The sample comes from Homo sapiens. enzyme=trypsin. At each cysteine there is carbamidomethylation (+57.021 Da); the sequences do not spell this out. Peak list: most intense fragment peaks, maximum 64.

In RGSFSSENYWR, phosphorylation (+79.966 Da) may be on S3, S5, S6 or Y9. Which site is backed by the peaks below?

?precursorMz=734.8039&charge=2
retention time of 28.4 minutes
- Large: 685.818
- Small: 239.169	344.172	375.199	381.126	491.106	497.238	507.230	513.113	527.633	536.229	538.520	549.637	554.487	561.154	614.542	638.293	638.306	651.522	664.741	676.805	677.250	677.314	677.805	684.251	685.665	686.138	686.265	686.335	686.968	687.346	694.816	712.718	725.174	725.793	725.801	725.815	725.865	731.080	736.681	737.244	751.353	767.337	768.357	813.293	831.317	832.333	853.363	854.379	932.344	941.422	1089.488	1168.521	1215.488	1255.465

The peptide is RGS(+79.97)FSSENYWR; the site is S3. The ion evidence from b3 at 381.126 and y7 at 941.422 matches a modified S3 and not a modification on S5. S3 accounts for b3 at 381.126, y6 at 854.379 and y7 at 941.422, which S6 cannot do. Ion evidence (b3 at 381.126, y5 at 767.337 and y6 at 854.379) fits S3, not Y9.

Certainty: fairly high
Not ruled out: RGSFS(+79.97)SENYWR, very low
Fragment matches (best match): 344.17 = y2-NH3; 381.13 = b3; 507.23 = y3-NH3; 536.23 = y8-NH3++; 638.31 = y4; 684.25 = b6-H2O; 685.82 = precursor-H3PO4++; 725.80 = precursor-H2O++; 767.34 = y5; 813.29 = b7-H2O; 831.32 = b7; 854.38 = y6; 941.42 = y7; 1255.47 = y9